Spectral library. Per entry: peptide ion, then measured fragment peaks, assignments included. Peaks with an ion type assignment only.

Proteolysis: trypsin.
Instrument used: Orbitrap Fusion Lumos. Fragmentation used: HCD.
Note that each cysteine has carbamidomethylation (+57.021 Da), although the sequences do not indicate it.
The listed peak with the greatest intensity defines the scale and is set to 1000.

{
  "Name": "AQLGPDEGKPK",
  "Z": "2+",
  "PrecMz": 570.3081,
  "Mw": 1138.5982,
  "mz": [130.086, 147.113, 183.076, 200.103, 244.164, 313.184, 414.215, 470.759, 770.410, 827.426, 940.509],
  "height": [170, 124, 253, 714, 176, 126, 140, 266, 288, 1000, 783],
  "label": ["y1-NH3", "y1", "b2-NH3", "b2", "y2", "b3", "y8++", "y9++", "y7", "y8", "y9"]
}
Match confidence: high, 99%